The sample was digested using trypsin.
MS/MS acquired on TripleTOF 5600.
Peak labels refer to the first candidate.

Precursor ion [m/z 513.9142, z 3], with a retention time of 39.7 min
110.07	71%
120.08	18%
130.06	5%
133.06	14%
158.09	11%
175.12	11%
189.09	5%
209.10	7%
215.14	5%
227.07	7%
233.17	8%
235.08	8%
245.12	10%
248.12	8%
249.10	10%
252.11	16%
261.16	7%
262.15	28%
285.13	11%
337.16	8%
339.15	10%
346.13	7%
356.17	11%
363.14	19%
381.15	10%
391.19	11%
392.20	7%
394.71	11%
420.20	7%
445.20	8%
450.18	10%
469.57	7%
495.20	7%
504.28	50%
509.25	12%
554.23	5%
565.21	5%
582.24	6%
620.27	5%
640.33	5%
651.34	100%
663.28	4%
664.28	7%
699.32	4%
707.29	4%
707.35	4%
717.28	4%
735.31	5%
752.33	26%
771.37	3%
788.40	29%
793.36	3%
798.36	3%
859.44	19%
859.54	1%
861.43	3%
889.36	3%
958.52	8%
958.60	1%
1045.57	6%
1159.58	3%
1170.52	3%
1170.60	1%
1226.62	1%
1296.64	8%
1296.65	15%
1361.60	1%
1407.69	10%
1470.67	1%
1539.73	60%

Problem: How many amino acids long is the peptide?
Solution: A total of 13 residues.

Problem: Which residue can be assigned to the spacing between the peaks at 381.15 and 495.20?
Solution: The gap equals 114.05 and corresponds to asparagine (N), which has a residue mass of 114.04.

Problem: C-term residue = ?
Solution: Arginine, i.e. R.

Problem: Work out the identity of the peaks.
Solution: 110.07 imm H | 120.08 imm F | 158.09 y1-17 | 175.12 y1 | 209.10 int. AH | 245.12 y2-17 | 252.11 int. HN | 261.16 int. FL | 262.15 y2 | 285.13 int. HF | 356.17 int. AHF | 363.14 b3-18 | 381.15 b3 | 391.19 y3 | 394.71 y6^2 | 445.20 b8^2 | 495.20 b4 | 504.28 y4 | 554.23 a5 | 565.21 b5-17 | 582.24 b5 | 651.34 y5 | 663.28 b6-18 | 735.31 b7-17 | 752.33 b7 | 771.37 y6-17 | 788.40 y6 | 859.44 y7 | 958.52 y8 | 1159.58 y10 | 1296.65 y11 | 1407.69 y12-17 | 1539.73 p

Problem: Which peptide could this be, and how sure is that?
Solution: DQHNSVAHFLESR, 99%

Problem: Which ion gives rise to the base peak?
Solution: That peak, m/z 651.34, is y5: the last 5 residues (FLESR), charge 1+.